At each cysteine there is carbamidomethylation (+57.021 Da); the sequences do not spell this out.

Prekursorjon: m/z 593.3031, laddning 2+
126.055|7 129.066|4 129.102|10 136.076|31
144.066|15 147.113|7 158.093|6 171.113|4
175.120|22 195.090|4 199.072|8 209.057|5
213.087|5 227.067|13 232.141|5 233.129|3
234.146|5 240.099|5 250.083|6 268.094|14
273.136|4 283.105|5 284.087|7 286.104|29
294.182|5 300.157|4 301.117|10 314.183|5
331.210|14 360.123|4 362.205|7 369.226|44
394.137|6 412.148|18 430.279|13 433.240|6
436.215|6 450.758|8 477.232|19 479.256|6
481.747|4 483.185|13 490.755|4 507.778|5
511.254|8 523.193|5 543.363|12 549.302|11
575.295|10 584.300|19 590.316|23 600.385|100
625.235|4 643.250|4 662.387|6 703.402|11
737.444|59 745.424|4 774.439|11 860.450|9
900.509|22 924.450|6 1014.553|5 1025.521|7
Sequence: [Acetyl]-ENYHGLVGVR
Assignment confidence: 0.90
Calculated mass: 1184.5938 Da | Mass error: -1.8 ppm | Explained intensity: 58% | Cleavages seen: 8 of 9 | Species: Bombyx mori | Observed mass: 1184.592 Da | Order not fixed by the main ion series: G8-V9
What each peak is: y1 175.120, y3 331.210, y4 430.279, y5 543.363, y6 600.385, y7 737.444, y7²⁺ 369.226, y8 900.509, y8²⁺ 450.758, y9 1014.553, y9²⁺ 507.778, b2 286.104, b5 643.250, y1-NH3 158.093, y3-NH3 314.183, b2-H2O 268.094, b5-H2O 625.235, a1 144.066, prec-H2O²⁺ 584.300, int. GL 171.113, int. HG 195.090, imm. Y 136.076

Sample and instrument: Sample from Bombyx mori. Experimental condition: material: whole animal; time: pupa, day 3 post-pupation; stage: pupa. The peptides result from digestion with trypsin. Fragmentation: HCD; instrument: Orbitrap Exploris 480.